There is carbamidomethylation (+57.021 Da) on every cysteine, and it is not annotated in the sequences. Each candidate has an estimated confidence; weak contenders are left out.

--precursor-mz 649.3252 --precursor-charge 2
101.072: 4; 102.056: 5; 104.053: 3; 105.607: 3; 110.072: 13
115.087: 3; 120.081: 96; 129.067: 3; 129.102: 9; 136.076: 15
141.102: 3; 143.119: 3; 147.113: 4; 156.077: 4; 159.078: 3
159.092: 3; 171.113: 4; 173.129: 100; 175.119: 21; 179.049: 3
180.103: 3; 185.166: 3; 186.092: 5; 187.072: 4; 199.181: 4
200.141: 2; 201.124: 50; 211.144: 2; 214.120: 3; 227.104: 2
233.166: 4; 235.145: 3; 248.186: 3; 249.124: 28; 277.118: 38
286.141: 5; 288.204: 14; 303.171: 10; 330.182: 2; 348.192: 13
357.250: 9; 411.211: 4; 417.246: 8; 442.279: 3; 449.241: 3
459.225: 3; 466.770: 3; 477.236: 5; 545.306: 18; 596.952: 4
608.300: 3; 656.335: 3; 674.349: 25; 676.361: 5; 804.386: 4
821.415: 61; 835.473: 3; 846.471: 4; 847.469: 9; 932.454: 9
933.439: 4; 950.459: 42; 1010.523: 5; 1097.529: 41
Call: SLFEFEQELR
Probability: 0.99
Other candidates: none found
Elemental formula: C59H88N14O19 | Theoretical neutral mass: 1296.6350 Da | Matched intensity: 77% | Cleavages seen: 8 of 9 | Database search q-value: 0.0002 | Protein's organism: Marchantia polymorpha | Stretches of unproven order: S1-L2
Peaks accounted for: 173.129 is a2; 120.081 is immonium F; 821.415 is y6; 201.124 is b2; 950.459 is y7; 1097.529 is y8; 277.118 is internal-FE; 249.124 is internal-FE-CO; 674.349 is y5; 175.119 is y1; 545.306 is y4; 288.204 is y2; 348.192 is b3; 932.454 is y7-H2O; 417.246 is y3; 477.236 is b4; 102.056 is immonium E; 804.386 is y6-NH3; 101.072 is immonium Q; 411.211 is y6++; 933.439 is y7-NH3; 459.225 is b4-H2O; 449.241 is a4; 656.335 is y5-H2O; 330.182 is b3-H2O

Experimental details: Source organism: Marchantia polymorpha. The peptides result from digestion with trypsin. MS2 spectra: HCD, acquired on Q Exactive.